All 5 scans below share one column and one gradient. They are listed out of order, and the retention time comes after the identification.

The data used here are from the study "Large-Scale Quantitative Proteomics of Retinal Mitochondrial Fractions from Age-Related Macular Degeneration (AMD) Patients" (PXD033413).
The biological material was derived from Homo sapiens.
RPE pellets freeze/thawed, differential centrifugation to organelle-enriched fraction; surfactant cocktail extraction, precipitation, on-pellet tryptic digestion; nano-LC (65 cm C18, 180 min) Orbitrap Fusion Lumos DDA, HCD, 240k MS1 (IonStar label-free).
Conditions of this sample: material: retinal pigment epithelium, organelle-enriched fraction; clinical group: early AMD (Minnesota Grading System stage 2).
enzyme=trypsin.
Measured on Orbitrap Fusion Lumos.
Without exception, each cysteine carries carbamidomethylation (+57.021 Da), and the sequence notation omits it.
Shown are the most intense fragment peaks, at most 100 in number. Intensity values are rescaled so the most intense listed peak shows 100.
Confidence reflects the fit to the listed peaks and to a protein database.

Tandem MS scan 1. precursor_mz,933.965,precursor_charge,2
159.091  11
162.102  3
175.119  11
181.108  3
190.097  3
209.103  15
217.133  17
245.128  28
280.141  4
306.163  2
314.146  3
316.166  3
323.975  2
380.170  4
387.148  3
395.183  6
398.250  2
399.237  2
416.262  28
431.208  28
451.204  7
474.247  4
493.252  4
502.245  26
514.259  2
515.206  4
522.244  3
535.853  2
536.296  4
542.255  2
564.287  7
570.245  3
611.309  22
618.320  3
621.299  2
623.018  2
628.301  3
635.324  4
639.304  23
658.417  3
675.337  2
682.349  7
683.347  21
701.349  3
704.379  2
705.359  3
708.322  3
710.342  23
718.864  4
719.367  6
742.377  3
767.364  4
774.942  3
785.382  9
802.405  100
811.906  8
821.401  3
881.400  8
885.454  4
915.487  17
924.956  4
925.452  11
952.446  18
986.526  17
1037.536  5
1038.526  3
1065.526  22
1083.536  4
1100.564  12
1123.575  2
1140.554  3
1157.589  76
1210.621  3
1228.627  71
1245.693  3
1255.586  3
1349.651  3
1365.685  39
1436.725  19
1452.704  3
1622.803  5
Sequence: PFWAHAGNAIPSSDQIR [very strong]
Ion assignments: 802.41 (y7) | 1157.59 (y11) | 1228.63 (y12) | 1365.69 (y13) | 416.26 (y3) | 431.21 (b3) | 245.13 (b2) | 502.25 (b4) | 639.30 (b5) | 710.34 (b6) | 611.31 (a5) | 1065.53 (b10) | 683.35 (y13²⁺) | 1436.73 (y14) | 952.45 (b9) | 217.13 (a2) | 915.49 (y8) | 986.53 (y9) | 209.10 (internal AH) | 1100.56 (y10) | 159.09 (Imm-W) | 925.45 (parent-NH3²⁺) | 175.12 (y1) | 785.38 (y7-NH3) | 811.91 (y15²⁺) | 881.40 (b8) | 682.35 (a6) | 395.18 (internal WAH) | 719.37 (y14²⁺+i) | 1037.54 (a10) | 1622.80 (y15) | 767.36 (b7) | 718.86 (y14²⁺) | 515.21 (internal PSSDQ) | 280.14 (internal AHA) | 1083.54 (y10-NH3) | 474.25 (a4) | 924.96 (parent-H2O²⁺) | 380.17 (internal HAGN) | 705.36 (y6) | 314.15 (internal AGNA) | 1140.55 (y11-NH3) | 181.11 (internal AH-CO) | 618.32 (y5) | 1210.62 (y12-H2O) | 387.15 (internal PSSD) | 542.26 (internal FWAH) | 621.30 (b5-H2O) | 514.26 (y4-NH3) | 398.25 (y3-H2O) | 399.24 (y3-NH3)
Recorded at 87.8 min

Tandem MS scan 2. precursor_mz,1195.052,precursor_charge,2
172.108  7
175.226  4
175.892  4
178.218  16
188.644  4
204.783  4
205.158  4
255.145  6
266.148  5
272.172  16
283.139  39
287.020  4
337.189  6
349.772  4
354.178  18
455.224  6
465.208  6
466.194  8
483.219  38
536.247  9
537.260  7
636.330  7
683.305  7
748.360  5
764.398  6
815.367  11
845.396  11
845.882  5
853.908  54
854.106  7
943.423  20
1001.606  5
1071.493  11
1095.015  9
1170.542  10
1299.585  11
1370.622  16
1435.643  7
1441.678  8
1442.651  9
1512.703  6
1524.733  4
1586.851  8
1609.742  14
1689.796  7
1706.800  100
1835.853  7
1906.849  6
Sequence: EAPGQAEPPAAAEVQGAGNENEPR [very strong]
Ion assignments: 1706.80 (y17) | 853.91 (y17²⁺) | 283.14 (internal PGQ) | 483.22 (b5) | 943.42 (y9) | 354.18 (internal APGQ) | 1370.62 (y13) | 272.17 (y2) | 1609.74 (y16) | 1299.59 (y12) | 1071.49 (y10) | 845.40 (y17-NH3²⁺) | 815.37 (y7) | 1170.54 (y11) | 536.25 (b6-H2O) | 1095.02 (y22²⁺) | 1441.68 (y14) | 466.19 (b5-NH3) | 683.31 (b7) | 1835.85 (y18) | 1689.80 (y17-NH3) | 1512.70 (y15) | 255.15 (y2-NH3) | 337.19 (internal PPAA) | 455.22 (a5) | 465.21 (b5-H2O) | 266.15 (internal PPA)
Recorded at 40.3 min

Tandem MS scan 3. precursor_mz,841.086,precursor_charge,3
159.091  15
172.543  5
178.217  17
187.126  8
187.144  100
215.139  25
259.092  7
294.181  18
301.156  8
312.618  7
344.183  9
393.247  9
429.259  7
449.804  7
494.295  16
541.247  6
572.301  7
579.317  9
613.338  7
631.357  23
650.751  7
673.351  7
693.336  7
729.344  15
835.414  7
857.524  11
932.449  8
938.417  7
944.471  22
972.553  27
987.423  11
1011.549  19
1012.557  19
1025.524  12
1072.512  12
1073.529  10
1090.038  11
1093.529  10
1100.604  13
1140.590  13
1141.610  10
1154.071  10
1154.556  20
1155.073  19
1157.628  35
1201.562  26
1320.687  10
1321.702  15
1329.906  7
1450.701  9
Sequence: TLEEGKGDLEEYGQDLLHTVFK [very strong]
Ion assignments: 187.14 (a2) | 1157.63 (y10) | 972.55 (y8) | 1201.56 (b11) | 215.14 (b2) | 631.36 (y5) | 294.18 (y2) | 494.30 (y4) | 1321.70 (y11+i) | 1100.60 (y9) | 1140.59 (y10-NH3) | 1072.51 (b10) | 857.52 (y7) | 1320.69 (y11) | 1154.07 (y20²⁺) | 579.32 (y10²⁺) | 344.18 (b3) | 393.25 (y3) | 932.45 (y16²⁺) | 613.34 (y5-H2O) | 259.09 (internal EE) | 835.41 (parent-NH3³⁺) | 429.26 (y7²⁺)
Recorded at 129.5 min

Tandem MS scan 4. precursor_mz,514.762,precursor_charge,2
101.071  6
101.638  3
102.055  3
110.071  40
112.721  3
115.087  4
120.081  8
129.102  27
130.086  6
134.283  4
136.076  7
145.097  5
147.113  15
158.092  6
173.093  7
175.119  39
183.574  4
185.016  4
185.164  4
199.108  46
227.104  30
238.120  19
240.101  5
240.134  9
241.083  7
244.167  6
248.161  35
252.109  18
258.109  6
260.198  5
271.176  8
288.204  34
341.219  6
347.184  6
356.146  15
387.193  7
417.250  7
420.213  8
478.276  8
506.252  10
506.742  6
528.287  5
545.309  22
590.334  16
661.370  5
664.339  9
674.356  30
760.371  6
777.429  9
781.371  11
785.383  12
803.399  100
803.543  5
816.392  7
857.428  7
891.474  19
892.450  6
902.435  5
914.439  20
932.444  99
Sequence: HNLLMGDTK [very strong]
Ion assignments: 110.07 (Imm-H) | 248.16 (y2) | 129.10 (y1-H2O) | 891.47 (y8) | 252.11 (b2) | 147.11 (y1) | 781.37 (b7) | 506.25 (parent-NH3²⁺) | 664.34 (y6) | 777.43 (y7) | 420.21 (y4) | 478.28 (b4) | 347.18 (b3-H2O) | 341.22 (internal NLL) | 130.09 (y1-NH3)
Recorded at 30.3 min

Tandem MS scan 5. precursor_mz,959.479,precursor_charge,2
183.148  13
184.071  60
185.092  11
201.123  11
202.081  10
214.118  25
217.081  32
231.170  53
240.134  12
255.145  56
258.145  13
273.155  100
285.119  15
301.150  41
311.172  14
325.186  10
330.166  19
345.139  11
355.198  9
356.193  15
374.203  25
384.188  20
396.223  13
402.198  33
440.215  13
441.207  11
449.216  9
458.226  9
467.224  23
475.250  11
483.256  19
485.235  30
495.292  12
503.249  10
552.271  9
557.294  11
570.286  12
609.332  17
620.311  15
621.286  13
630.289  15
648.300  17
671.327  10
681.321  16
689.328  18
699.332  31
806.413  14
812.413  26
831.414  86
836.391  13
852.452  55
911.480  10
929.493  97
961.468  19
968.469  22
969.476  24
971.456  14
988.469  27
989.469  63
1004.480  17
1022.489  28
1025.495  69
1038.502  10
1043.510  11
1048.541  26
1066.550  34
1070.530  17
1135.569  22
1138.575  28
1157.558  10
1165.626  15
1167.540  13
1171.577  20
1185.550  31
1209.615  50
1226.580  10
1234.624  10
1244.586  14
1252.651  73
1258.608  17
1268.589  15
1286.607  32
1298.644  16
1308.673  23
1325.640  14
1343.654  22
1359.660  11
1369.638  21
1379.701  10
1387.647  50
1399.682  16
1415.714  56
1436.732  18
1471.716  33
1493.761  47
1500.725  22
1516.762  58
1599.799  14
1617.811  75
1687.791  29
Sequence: GSGVTTYSVHPGTVQSELV [very strong]
Ion assignments: 273.16 (a4) | 929.49 (y9) | 1617.81 (y15) | 1252.65 (y12) | 989.47 (b10) | 184.07 (b3-H2O) | 1516.76 (y14) | 1415.71 (y13) | 231.17 (y2) | 301.15 (b4) | 1066.55 (y10) | 402.20 (b5) | 1471.72 (b15) | 485.24 (b6-H2O) | 1687.79 (b17) | 1048.54 (y10-H2O) | 374.20 (a5) | 1343.65 (b14) | 384.19 (b5-H2O) | 483.26 (internal PGTVQ) | 330.17 (internal SEL) | 961.47 (a10) | 648.30 (b7-H2O) | 1165.63 (y11) | 1599.80 (y15-H2O) | 1244.59 (b13) | 971.46 (b10-H2O) | 1325.64 (b14-H2O) | 258.15 (internal GVT) | 240.13 (internal GVT-H2O) | 570.29 (internal PGTVQS) | 557.29 (y5-H2O) | 475.25 (a6) | 345.14 (internal QSE) | 1226.58 (b13-H2O) | 503.25 (b6) | 202.08 (b3) | 911.48 (y9-H2O) | 355.20 (internal PGTV) | 458.23 (internal QSEL)
Recorded at 73.8 min